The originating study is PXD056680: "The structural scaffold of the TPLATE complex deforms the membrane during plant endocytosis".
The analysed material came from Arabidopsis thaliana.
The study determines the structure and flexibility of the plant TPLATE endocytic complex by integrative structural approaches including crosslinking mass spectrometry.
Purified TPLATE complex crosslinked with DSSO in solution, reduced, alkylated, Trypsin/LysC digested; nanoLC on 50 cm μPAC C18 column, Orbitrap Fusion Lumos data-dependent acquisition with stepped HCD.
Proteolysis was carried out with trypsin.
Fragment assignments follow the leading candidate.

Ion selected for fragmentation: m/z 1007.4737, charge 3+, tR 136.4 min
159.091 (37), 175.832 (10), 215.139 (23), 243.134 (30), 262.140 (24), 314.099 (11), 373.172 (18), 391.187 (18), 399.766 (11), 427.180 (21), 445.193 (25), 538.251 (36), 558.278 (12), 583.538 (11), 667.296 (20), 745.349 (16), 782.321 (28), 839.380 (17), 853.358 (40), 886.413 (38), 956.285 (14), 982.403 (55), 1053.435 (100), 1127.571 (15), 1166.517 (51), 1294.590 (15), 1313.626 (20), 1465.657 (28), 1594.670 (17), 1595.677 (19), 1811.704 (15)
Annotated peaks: 262.140 = y2 +DK, 391.187 = y3 +E, 538.251 = y4 +F, 667.296 = y5 +E, 782.321 = y6 +D, 853.358 = y7 +A, 427.180 = y7²⁺, 982.403 = y8 +E, 1053.435 = y9 +A, 1166.517 = y10 +L, 1294.590 = y11 +Q, 1465.657 = y13 +GN, 1594.670 = y14 +E, 243.134 = b2 +IE, 445.193 = b4 +DS, 558.278 = b5 +I, 886.413 = b8 +EQA, 1127.571 = b10 +IQ, 1313.626 = b11 +W, 373.172 = y3-H2O, 215.139 = a2, 159.091 = imm W, 1595.677 = y14 13C
Peptide: IEDSIEQAIQWLEGNQLAEADEFEDK
Conf.: 99%
Could also be: none
Chemical formula: C131H198N32O50
Calculated monoisotopic mass: 3019.3935 Da
Backbone bonds with an ion: 18 of 25
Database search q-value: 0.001